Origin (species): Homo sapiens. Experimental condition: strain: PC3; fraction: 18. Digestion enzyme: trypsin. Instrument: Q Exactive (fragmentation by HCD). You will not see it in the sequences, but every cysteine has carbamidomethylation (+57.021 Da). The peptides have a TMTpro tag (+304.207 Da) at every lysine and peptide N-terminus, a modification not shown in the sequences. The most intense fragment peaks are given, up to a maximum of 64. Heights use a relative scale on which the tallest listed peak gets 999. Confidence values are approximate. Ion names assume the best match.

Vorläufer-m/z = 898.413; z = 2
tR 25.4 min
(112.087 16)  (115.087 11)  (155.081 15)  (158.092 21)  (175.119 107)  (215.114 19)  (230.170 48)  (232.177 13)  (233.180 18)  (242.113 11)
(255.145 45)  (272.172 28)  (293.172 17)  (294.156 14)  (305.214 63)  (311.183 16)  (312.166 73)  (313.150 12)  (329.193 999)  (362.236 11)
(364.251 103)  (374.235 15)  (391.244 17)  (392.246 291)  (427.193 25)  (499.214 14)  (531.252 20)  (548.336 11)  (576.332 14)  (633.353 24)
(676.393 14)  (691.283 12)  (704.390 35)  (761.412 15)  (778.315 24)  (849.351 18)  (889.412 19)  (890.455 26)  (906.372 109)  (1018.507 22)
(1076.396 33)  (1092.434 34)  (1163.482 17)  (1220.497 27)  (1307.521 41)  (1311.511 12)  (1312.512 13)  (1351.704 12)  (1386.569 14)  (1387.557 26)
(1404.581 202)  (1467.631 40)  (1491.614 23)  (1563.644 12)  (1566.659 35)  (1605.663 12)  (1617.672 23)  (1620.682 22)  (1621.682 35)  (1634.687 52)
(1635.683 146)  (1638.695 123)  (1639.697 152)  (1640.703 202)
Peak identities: 175.119 [y1 +R] | 272.172 [y2 +P] | 329.193 [y3 +G] | 531.252 [y5 +SD] | 691.283 [y6 +C] | 778.315 [y7 +S] | 849.351 [y8 +A] | 906.372 [y9 +G] | 1092.434 [y11 +GE] | 1163.482 [y12 +A] | 1220.497 [y13 +G] | 1307.521 [y14 +S] | 1404.581 [y15 +P] | 392.246 [b1 +S] | 576.332 [b3 +PS] | 633.353 [b4 +G] | 704.390 [b5 +A] | 761.412 [b6 +G] | 890.455 [b7 +E] | 1018.507 [b9 +GA] | 1467.631 [b13] | 158.092 [y1-NH3] | 255.145 [y2-NH3] | 311.183 [y3-H2O] | 312.166 [y3-NH3] | 427.193 [y4-NH3] | 1386.569 [y15-H2O] | 1387.557 [y15-NH3] | 364.251 [a1] | 548.336 [a3] | 676.393 [a5] | 889.412 [precursor-H2O²⁺] | 155.081 [int(GP)] | 242.113 [int(PSG)] | 313.150 [int(PSGA)] | 499.214 [int(PSGAGE)] | 112.087 [imm(R-NH3)] | 305.214 [tag ion]
Rank 1: SPSGAGEGASCSDGPR (confidence 99%)
Theoretical neutral mass: 1794.8127 Da
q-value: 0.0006
Source protein: G protein-regulated inducer of neurite outgrowth 1 (GPRIN1, Q7Z2K8)
Residues: 73-88
Organism: Homo sapiens
Measured neutral mass: 1794.811 Da